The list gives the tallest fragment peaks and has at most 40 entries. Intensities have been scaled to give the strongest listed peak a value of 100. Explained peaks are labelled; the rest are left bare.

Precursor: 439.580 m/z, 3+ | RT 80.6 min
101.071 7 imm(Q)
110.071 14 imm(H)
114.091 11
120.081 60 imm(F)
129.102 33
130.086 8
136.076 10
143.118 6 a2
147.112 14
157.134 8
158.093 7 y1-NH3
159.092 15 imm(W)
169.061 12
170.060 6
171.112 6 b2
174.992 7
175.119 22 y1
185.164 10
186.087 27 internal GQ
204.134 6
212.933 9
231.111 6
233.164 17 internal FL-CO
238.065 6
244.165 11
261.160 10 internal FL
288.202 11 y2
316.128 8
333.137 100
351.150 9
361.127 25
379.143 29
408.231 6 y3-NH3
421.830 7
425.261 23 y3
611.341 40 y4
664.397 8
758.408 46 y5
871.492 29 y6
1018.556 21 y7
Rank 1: IGQFLFWHLR (prob. 99%)
Calculated monoisotopic mass: 1315.7190 Da; Matched intensity: 52%; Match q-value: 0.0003; Precursor neutral mass: 1315.718 Da

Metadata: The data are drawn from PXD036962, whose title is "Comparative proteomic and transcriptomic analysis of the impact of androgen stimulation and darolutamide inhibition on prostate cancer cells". The sample comes from Homo sapiens. Sample details: strain: VCaP; material: prostate cancer cell line. The digestion used trypsin. Instrument and fragmentation method: Q Exactive Plus, HCD.